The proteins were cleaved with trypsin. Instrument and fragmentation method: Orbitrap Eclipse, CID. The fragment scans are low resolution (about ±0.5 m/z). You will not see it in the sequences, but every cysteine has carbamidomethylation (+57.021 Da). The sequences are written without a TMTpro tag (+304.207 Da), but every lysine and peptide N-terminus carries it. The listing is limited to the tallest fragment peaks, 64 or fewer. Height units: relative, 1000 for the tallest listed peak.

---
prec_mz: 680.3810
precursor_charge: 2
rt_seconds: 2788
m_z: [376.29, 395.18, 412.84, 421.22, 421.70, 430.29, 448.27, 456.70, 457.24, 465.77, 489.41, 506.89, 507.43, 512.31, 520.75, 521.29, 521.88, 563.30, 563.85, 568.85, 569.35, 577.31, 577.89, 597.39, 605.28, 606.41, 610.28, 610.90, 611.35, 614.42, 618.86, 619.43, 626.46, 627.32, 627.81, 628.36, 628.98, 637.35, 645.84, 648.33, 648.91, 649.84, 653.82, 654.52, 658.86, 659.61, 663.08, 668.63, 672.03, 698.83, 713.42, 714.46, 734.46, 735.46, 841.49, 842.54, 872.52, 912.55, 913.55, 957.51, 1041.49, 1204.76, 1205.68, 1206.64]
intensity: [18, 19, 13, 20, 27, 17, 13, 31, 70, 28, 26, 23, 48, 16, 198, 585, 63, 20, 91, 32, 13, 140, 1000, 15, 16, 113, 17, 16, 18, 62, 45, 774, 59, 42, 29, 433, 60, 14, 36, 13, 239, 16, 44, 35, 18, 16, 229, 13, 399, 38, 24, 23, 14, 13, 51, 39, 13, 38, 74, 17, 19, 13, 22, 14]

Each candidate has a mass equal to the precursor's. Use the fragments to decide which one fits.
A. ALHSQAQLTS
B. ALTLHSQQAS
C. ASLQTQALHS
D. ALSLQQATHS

Answer: A
Totals of matched b and y ions: 13 for A, 4 for B, 2 for C and 3 for D.

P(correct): 99%
Peak assignments: 489.41 is b2+, 521.29 is b7++, 577.31 is b8++, 626.46 is b3+, 628.36 is b9++, 713.42 is b4+, 841.49 is b5+, 912.55 is b6+